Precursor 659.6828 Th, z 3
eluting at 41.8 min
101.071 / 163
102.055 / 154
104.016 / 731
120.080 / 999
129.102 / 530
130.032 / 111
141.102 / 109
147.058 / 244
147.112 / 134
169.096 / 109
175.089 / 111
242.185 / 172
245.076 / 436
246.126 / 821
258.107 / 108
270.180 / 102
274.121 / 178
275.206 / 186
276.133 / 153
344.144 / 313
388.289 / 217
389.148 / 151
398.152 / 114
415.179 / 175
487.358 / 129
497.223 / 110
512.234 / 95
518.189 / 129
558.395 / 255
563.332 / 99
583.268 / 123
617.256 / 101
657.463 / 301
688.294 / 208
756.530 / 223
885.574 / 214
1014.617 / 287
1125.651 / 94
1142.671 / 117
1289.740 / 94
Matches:
* C(pam)VDEVAFQEEVVAVLKK | 75%
* anything else | 25%
Fragment matches:
101.071,imm. Q
102.055,imm. E
120.080,imm. F
129.102,y1-H2O
147.058,a1
147.112,y1
242.185,int LK
245.076,int DE
246.126,a2
258.107,int QE
270.180,int VVA
274.121,b2
275.206,y2
276.133,int FQ
344.144,int VDE
388.289,y3
389.148,b3
415.179,int DEVA
487.358,y4
518.189,b4
558.395,y5
563.332,y10-NH3^2
617.256,b5
657.463,y6
688.294,b6
756.530,y7
885.574,y8
1014.617,y9
1125.651,y10-NH3
1142.671,y10
1289.740,y11

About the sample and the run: Organism(s): Homo sapiens. Digestion enzyme: trypsin. How were the spectra acquired? On Orbitrap Exploris 240, using HCD.